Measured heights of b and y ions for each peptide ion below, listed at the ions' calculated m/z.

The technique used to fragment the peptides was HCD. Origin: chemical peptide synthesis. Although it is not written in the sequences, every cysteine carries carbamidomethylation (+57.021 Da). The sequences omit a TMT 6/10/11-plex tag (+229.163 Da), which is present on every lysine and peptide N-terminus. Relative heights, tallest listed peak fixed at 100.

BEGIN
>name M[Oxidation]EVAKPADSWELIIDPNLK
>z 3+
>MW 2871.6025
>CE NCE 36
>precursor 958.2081
# m/z	relative abundance (%)	ion
1556.889	3	y11
1316.728	1	b8
1283.777	3	y9
1248.709	2	y18(2+)
1154.735	6	y8
1134.654	2	y16(2+)
1087.084	6	b15(2+)
1041.651	9	y7
1033.612	2	b5
973.029	9	b13(2+)
928.567	17	y6
920.506	2	y14(2+)
916.487	19	b12(2+)
859.945	18	b11(2+)
815.482	19	y5
795.424	4	b10(2+)
702.384	2	b9(2+)
700.456	100	y4
658.868	16	b8(2+)
605.317	1	b3
603.403	5	y3
601.354	1	b7(2+)
517.309	4	b5(2+)
506.248	2	b2
489.360	9	y2
377.206	2	b1
376.276	24	y1
350.731	2	y4(2+)
END

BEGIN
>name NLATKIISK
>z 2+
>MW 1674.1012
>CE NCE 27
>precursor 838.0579
# m/z	relative abundance (%)	ion
1299.840	22	b8
1212.808	43	b7
1147.781	27	y6
1099.724	35	b6
1046.734	20	y5
689.476	42	y4
666.455	42	y8(2+)
650.424	29	b8(2+)
606.908	36	b7(2+)
576.392	59	y3
574.394	19	y6(2+)
550.366	24	b6(2+)
528.334	47	b3
463.308	100	y2
457.297	48	b2
376.276	75	y1
344.213	31	b1
END

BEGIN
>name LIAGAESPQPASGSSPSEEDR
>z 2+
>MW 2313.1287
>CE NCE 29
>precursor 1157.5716
# m/z	relative abundance (%)	ion
1971.889	25	y20
1895.955	3	b18
1858.805	43	y19
1787.768	43	y18
1766.912	2	b17
1730.746	11	y17
1659.709	24	y16
1582.827	16	b15
1530.667	64	y15
1495.795	9	b14
1443.635	88	y14
1408.763	5	b13
1351.742	13	b12
1346.582	6	y13
1264.710	19	b11
1218.523	100	y12
1121.471	6	y11
1096.620	82	b9
1050.433	27	y10
986.448	3	y20(2+)
968.561	2	b8
963.401	25	y9
929.906	2	y19(2+)
906.380	8	y8
871.509	99	b7
819.348	15	y7
784.477	94	b6
765.837	1	y15(2+)
732.316	37	y6
722.321	2	y14(2+)
655.434	44	b5
635.263	2	y5
609.765	2	y12(2+)
584.397	30	b4
548.231	4	y4
527.375	64	b3
456.338	93	b2
419.188	14	y3
343.254	88	b1
290.146	20	y2
175.119	56	y1
END

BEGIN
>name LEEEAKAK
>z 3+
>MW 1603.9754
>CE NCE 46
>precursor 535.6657
# m/z	relative abundance (%)	ion
801.419	31	b5
730.382	54	b4
631.871	14	y7(2+)
601.339	39	b3
579.842	13	b6(2+)
567.350	14	y6(2+)
472.297	47	b2
447.313	78	y2
438.308	27	y4(2+)
376.276	100	y1
343.254	51	b1
END

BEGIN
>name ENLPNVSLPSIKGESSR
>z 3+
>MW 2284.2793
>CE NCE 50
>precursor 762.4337
# m/z	relative abundance (%)	ion
1389.790	2	y11
1302.758	1	y10
1189.674	10	y9
1092.621	2	y8
1005.589	1	y7
983.536	2	b7
896.504	3	b6
892.505	2	y6
797.435	30	b5
683.393	4	b4
595.341	2	y9(2+)
586.340	69	b3
535.247	6	y5
478.226	2	y4
473.256	100	b2
359.213	47	b1
349.183	11	y3
262.151	5	y2
175.119	17	y1
END